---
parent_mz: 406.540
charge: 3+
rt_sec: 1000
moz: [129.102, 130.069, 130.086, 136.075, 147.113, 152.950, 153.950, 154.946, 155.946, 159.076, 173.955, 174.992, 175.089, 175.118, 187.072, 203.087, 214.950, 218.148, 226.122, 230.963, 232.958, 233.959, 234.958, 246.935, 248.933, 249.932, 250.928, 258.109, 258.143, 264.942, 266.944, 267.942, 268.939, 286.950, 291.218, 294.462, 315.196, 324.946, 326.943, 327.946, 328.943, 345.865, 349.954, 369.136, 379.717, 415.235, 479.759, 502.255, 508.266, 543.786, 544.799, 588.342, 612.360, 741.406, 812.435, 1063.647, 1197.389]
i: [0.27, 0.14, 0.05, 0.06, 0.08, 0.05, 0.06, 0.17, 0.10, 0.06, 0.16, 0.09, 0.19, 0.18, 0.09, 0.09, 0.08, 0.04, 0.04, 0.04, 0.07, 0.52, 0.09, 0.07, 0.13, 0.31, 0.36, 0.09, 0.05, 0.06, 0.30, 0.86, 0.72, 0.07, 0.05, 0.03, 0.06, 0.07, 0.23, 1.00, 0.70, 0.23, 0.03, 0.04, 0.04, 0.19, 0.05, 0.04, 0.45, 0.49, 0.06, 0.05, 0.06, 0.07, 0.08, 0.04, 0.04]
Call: MAGEAEANLRR (confidence 99%)
Elemental formula: C48H84N18O17S
Calculated mass: 1216.5983 Da
Measured neutral mass: 1216.598 Da
Order taken from the database: A7-R10
Annotated peaks: 175.089 = a2 | 175.118 = y1 | 203.087 = b2 | 315.196 = y5++ | 379.717 = y6++ | 415.235 = y7++ | 479.759 = y8++ | 508.266 = y9++ | 543.786 = y10++ | 612.360 = y5-NH3 | 741.406 = y6-NH3 | 812.435 = y7-NH3

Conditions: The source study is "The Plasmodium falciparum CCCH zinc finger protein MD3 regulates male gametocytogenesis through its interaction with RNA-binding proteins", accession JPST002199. Peptides were produced with trypsin as the protease. Peptide fragmentation: HCD.